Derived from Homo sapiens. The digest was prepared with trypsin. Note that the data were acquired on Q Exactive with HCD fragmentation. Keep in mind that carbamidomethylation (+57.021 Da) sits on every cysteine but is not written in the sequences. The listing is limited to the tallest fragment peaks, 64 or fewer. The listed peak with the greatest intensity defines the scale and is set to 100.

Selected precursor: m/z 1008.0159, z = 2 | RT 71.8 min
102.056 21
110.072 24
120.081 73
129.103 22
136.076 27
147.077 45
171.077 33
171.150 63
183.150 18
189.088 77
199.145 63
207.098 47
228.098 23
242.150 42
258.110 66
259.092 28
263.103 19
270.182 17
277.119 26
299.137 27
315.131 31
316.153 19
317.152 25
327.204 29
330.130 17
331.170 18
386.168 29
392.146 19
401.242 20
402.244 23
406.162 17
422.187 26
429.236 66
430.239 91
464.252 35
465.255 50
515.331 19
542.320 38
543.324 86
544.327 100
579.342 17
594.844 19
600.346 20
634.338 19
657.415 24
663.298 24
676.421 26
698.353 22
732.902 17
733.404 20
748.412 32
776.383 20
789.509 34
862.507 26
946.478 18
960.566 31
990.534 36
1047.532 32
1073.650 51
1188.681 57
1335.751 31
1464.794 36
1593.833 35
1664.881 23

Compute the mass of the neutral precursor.
(m/z − 1.00728) × 2 = 2014.017 Da.

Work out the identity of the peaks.
207.098 y2+, 422.187 y5+, 199.145 b2+, 270.182 b3+, 327.204 b4+, 676.421 b7+, 789.509 b8+, 960.566 b10+, 1073.650 b11+, 1188.681 b12+, 594.844 b12++, 1335.751 b13+, 1464.794 b14+, 732.902 b14++, 1593.833 b15+, 1664.881 b16+, 189.088 y2-H2O+, 946.478 b19-H2O++, 171.150 a2+, 258.110 int. EAG, 330.130 int. EEA, 392.146 int. DFE, 406.162 int. FEE, 102.056 immonium E, 110.072 immonium H, 120.081 immonium F, 733.404 b14++ 13C

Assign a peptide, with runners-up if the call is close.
{"VVAGVLHLGNIDFEEAGSTS": 0.99}

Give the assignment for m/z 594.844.
At m/z 594.844 the ion is b12++, which denotes the first 12 residues (VVAGVLHLGNID), charge 2+.

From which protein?
Unconventional myosin-VI (MYO6, Q9UM54), residues 340 to 359.

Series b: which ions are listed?
b2, b3, b4, b7, b8, b10, b11, b12, b13, b14, b15 and b16.

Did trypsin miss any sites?
None.